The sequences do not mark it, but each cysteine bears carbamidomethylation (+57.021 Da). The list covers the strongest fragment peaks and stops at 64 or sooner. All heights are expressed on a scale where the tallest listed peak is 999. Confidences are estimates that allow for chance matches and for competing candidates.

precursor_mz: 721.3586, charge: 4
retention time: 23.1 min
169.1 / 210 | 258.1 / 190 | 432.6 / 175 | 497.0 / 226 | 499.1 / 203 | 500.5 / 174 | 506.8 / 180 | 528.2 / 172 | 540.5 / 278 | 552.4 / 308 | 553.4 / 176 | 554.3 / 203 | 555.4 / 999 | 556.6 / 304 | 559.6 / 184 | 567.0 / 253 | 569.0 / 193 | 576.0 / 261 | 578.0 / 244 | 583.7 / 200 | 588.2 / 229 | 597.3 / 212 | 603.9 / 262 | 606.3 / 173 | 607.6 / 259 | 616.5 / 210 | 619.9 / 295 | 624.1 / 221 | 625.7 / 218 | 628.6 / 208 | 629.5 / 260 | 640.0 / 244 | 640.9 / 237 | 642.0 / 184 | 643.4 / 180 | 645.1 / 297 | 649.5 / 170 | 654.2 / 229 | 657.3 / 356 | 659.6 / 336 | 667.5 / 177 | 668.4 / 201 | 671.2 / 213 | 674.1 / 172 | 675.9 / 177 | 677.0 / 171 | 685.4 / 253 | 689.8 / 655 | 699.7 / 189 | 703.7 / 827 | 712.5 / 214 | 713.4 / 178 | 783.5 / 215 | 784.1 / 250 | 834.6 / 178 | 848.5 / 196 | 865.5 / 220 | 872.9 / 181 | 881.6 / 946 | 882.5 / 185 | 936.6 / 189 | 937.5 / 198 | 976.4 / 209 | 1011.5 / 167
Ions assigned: 555.4 is y5 | 576.0 is y10^2+ | 640.0 is y11^2+ | 783.5 is y14^2+ | 881.6 is y16^2+ | 606.3 is b6 | 865.5 is b9 | 659.6 is b13^2+ | 976.4 is b10-NH3 | 588.2 is y16^3+ or b6-H2O | 556.6 is y5 M+1
Rank 1: QGPVSHSATQQPVTADKQQSHDPVSPR
Probability: 90%
Explained intensity: 25% | Backbone bonds with an ion: 7 of 26 | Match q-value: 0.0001 | Protein: WW domain-containing adapter protein with coiled-coil (Wac, Q924H7) | Protein positions: 487-513 | Taxon: Mus musculus | Stretches of unproven order: Q1-H6, S7-T9, P12-V13, T14-D16, Q18-D22, P23-R27

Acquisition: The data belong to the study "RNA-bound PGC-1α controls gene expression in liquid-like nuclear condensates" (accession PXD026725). Organism: Mus musculus. The study asks how the C-terminal domain of the transcriptional coactivator PGC-1α binds RNA and assembles protein complexes in muscle cells. Recombinant His-tagged PGC-1α CTD was used to pull down interacting proteins from C2C12 myotube nuclear extracts, with or without RNase treatment, against no-bait controls; TMT proteomics was also performed. The sample was digested using trypsin. Fragments were measured at unit resolution, so match them within 0.5 m/z.